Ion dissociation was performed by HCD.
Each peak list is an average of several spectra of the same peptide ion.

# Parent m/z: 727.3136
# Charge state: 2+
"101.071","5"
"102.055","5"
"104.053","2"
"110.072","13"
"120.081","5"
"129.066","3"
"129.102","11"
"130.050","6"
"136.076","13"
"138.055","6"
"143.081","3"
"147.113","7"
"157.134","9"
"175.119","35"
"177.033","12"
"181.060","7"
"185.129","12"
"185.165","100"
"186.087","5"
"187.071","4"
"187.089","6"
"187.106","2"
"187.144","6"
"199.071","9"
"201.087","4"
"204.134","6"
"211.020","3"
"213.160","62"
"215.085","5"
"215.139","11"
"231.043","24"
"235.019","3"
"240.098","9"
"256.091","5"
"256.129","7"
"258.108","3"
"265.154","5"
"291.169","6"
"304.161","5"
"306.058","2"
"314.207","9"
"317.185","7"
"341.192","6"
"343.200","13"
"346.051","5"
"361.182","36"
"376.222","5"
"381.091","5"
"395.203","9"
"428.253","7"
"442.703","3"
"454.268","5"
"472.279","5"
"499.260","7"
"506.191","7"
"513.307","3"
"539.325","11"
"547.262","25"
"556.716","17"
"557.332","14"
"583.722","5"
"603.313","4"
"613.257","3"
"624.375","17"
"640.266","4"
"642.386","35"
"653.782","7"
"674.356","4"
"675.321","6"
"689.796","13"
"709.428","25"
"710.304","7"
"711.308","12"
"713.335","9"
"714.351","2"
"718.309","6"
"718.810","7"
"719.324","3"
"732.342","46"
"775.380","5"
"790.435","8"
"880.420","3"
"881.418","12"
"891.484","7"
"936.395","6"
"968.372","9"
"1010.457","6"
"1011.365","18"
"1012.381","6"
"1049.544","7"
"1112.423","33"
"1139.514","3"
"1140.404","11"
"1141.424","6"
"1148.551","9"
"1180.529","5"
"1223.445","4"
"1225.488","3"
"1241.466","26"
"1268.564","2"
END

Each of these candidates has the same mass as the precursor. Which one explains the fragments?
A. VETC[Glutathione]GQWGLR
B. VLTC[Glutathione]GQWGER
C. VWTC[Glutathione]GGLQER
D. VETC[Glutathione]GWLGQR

Candidate B: VLTC[Glutathione]GQWGER. Matching b and y ions: 3 for A, 9 for B, 2 for C and 3 for D.

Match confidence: 99%
Fragment ions: 101.071 = Q immonium, 102.055 = E immonium, 175.119 = y1, 185.165 = a2, 213.160 = b2, 304.161 = y2, 314.207 = b3, 361.182 = y3, 547.262 = y4, 675.321 = y5, 718.309 = parent-H2O++, 718.810 = parent-H2O++ M+1, 719.324 = parent-H2O++ M+2, 732.342 = y6, 1223.445 = y8-H2O, 1241.466 = y8